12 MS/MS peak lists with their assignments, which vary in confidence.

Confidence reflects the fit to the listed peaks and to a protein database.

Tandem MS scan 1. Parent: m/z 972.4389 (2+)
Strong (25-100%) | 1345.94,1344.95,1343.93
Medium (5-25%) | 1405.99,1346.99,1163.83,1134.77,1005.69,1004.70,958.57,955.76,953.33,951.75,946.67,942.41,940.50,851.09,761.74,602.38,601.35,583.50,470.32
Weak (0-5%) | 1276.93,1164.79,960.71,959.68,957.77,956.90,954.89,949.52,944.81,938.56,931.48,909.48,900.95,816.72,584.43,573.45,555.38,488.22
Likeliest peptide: EDQDIPIEEEDANAVEK
Match probability: 60%
Peak labels: 470.32 b4-H2O, 488.22 b4, 573.45 a5, 583.50 b5-H2O, 601.35 b5, 602.38 b5+i, 940.50 b8, 1004.70 y9, 1343.93 y12

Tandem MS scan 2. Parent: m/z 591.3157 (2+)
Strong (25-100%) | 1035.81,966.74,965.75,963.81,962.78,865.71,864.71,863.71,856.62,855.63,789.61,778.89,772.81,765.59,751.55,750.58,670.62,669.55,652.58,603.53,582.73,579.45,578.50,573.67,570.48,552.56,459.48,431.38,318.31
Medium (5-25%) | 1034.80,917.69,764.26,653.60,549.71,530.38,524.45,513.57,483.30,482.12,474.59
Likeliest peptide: SESLLQFVMK
Match probability: 99%
Peak labels: 474.59 y8-H2O^2, 524.45 y4, 530.38 b5, 582.73 p-H2O^2, 652.58 y5, 653.60 y5+i, 765.59 y6, 965.75 y8, 966.74 y8+i, 1035.81 b9

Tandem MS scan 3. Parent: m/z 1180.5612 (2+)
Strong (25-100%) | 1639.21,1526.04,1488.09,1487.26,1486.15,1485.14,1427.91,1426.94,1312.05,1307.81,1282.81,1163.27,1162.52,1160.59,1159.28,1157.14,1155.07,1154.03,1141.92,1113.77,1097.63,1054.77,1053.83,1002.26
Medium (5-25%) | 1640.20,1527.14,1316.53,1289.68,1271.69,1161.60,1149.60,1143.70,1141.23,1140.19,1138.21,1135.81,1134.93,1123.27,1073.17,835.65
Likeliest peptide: SDDSAFVIVDEEPELDDPLVR
Match probability: 90%
Peak labels: 835.65 b8, 1053.83 y9, 1054.77 y9+i, 1307.81 b12, 1426.94 y12, 1427.91 y12+i, 1526.04 y13, 1527.14 y13+i, 1639.21 y14, 1640.20 y14+i

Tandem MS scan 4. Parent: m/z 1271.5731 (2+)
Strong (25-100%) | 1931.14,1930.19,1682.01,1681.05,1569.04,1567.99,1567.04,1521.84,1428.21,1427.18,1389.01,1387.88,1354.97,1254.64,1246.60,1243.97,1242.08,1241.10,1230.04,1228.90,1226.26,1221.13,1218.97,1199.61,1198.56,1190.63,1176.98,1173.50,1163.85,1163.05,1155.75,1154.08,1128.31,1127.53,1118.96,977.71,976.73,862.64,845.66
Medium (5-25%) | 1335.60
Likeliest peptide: VDQTGITFNPWQYDDSSVQAAAE
Match probability: 60%
Peak labels: 845.66 b8-NH3, 862.64 b8, 976.73 b9, 977.71 b9+i, 1155.75 y11, 1242.08 b11-H2O, 1387.88 b12, 1389.01 b12+i, 1567.04 y14, 1567.99 y14+i, 1681.05 y15

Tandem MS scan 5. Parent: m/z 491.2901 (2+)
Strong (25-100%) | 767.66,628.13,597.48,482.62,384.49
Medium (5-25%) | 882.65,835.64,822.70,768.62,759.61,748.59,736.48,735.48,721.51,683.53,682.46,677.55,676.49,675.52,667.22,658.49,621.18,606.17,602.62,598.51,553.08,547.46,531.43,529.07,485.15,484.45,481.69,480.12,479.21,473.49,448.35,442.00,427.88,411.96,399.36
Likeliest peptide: VDGLLHISK
Match probability: 99%
Peak labels: 384.49 y7^2, 442.00 y8^2, 482.62 p-H2O^2, 484.45 y4, 597.48 y5, 598.51 y5+i, 748.59 b7, 767.66 y7, 768.62 y7+i, 835.64 b8, 882.65 y8

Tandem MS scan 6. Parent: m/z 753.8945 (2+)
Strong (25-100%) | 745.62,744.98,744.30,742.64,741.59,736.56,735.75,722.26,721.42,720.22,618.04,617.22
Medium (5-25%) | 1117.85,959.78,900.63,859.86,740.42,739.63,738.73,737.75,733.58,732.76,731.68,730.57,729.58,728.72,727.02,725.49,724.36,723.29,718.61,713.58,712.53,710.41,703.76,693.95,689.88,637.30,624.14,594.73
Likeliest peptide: FLEGTTVQEAVANK
Match probability: 60%
Peak labels: 744.98 p-H2O^2

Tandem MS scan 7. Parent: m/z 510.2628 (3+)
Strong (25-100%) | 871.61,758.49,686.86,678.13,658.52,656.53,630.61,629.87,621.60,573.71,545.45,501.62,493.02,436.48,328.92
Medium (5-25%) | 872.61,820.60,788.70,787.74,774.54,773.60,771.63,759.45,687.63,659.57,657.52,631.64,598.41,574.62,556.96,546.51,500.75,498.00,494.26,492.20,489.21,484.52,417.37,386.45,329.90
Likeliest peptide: HFSADAELLQELR
Match probability: 99%
Peak labels: 386.45 y6^2, 417.37 y3, 436.48 b8^2, 493.02 b9^2, 545.45 y4, 546.51 y4+i, 556.96 b10^2, 621.60 b11^2, 658.52 y5, 659.57 y5+i, 678.13 b12^2, 758.49 b7, 759.45 b7+i, 771.63 y6, 871.61 b8, 872.61 b8+i

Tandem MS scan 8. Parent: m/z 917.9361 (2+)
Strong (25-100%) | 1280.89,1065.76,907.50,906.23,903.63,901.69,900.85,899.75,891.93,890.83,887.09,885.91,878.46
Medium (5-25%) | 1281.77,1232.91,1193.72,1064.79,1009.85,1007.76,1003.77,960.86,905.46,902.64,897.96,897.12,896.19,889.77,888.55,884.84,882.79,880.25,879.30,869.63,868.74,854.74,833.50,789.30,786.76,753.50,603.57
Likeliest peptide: AQILESEGEM[+15.9949]QSNINR
Match probability: 90%
Peak labels: 603.57 y5, 878.46 y7, 879.30 y7+i, 882.79 y15^2, 1007.76 y8, 1064.79 y9, 1193.72 y10, 1232.91 b11, 1280.89 y11, 1281.77 y11+i

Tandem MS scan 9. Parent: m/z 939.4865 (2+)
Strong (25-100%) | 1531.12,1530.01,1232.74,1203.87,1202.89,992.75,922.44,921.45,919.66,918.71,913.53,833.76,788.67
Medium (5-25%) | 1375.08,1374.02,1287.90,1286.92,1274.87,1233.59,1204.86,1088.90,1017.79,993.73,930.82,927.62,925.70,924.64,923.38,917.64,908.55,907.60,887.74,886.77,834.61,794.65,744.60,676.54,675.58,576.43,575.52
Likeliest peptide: LVYEGNPLGFLVEDAGGK
Match probability: 90%
Peak labels: 675.58 y7, 676.54 b6, 788.67 y8, 833.76 y16^2, 886.77 b8, 917.64 y9-H2O, 918.71 y9-NH3, 925.70 b9-H2O, 930.82 p-H2O^2, 992.75 y10, 993.73 y10+i, 1202.89 y12, 1203.87 b11, 1204.86 b11+i, 1374.02 y14, 1375.08 y14+i, 1530.01 b14-NH3, 1531.12 b14-NH3+i

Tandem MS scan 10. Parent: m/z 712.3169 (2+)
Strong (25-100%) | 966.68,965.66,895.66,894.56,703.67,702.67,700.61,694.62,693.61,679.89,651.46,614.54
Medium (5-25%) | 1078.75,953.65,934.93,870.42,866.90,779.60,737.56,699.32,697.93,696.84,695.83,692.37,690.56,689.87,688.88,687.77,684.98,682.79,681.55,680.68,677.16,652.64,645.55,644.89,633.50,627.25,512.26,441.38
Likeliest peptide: ESELADQDLEM[+15.9949]K
Match probability: 90%
Peak labels: 441.38 b4-H2O, 633.50 y5-H2O, 645.55 b6, 651.46 y5, 652.64 y5+i, 779.60 y6, 894.56 y7, 895.66 y7+i, 965.66 y8, 966.68 y8+i, 1078.75 y9

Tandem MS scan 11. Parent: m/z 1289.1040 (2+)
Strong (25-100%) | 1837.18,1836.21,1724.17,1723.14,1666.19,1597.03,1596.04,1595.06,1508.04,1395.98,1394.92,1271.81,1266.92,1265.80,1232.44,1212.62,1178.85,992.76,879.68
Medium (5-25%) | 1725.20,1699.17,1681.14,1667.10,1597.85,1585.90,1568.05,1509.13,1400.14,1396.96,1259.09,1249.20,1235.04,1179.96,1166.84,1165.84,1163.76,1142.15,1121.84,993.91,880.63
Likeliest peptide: YASFDSALGASIESGELGFEELER
Match probability: 90%
Peak labels: 879.68 y7, 880.63 y7+i, 992.76 y8, 993.91 y8+i, 1121.84 y9, 1165.84 b12-H2O, 1166.84 b12-H2O+i, 1178.85 y10, 1179.96 y10+i, 1265.80 y11, 1266.92 y11+i, 1394.92 y12, 1395.98 y12+i, 1508.04 y13, 1509.13 y13+i, 1568.05 b16-H2O, 1585.90 b16, 1595.06 y14, 1596.04 y14+i, 1666.19 y15, 1667.10 y15+i, 1681.14 b17-H2O, 1699.17 b17, 1723.14 y16, 1724.17 y16+i, 1836.21 y17, 1837.18 y17+i

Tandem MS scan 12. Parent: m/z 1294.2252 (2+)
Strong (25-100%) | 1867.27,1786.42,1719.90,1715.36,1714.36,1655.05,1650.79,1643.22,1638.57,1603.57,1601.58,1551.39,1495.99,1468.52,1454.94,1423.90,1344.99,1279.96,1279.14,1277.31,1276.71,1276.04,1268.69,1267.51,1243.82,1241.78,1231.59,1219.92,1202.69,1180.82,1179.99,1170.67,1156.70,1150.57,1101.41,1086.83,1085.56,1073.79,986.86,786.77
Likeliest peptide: IFGLSDVAAAAVQTSGILSVLEGQLK
Match probability: 90%
Peak labels: 786.77 y7, 986.86 y9, 1156.70 y11, 1243.82 y12 or b13, 1344.99 y13 or b14, 1643.22 y16, 1714.36 y17, 1715.36 y17+i

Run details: The sample analysed here came from Selaginella moellendorffii. The proteins had been digested by trypsin. Analysis was carried out on Orbitrap Fusion Lumos. MS2 resolution: low (0.5 m/z tolerance).